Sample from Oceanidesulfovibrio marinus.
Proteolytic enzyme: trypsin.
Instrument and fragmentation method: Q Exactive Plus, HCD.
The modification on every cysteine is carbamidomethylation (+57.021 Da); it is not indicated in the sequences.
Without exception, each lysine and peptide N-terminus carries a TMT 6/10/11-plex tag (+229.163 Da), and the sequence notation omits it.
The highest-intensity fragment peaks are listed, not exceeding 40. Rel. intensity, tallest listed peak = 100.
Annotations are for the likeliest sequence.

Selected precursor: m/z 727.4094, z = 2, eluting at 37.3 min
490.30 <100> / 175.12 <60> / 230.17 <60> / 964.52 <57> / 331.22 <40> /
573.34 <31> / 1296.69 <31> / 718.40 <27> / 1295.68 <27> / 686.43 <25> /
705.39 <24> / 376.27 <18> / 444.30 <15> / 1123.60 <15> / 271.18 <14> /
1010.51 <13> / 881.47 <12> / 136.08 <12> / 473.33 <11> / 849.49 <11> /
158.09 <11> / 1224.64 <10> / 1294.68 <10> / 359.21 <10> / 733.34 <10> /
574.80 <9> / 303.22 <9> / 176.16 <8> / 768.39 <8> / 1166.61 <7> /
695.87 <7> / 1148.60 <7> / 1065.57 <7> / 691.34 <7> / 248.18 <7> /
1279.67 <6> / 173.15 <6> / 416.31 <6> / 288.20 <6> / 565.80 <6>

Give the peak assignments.
y1 175.12
y2 288.20
y4 490.30
y6 768.39
y7 881.47
y8 1010.51
y9 1123.60
b1 331.22
b2 444.30
b3 573.34
b4 686.43
b5 849.49
b6 964.52
b7 1065.57
b8 1166.61
y1-NH3 158.09
y2-NH3 271.18
b8-H2O 1148.60
a1 303.22
a2 416.31
prec-H2O(2+) 718.40
Imm-Y 136.08
cleaved tag 230.17

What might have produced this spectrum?
TIEIYDTTLR, probability 0.99

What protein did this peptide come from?
Citramalate synthase (E8L03_14865, A0ABX6NJC9), residues 3 to 12.

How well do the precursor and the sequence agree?
The calculated value is m/z 727.4086, and the resulting error is +1.1 ppm.

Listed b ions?
b1, b2, b3, b4, b5, b6, b7 and b8.

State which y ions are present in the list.
y1, y2, y4, y6, y7, y8 and y9.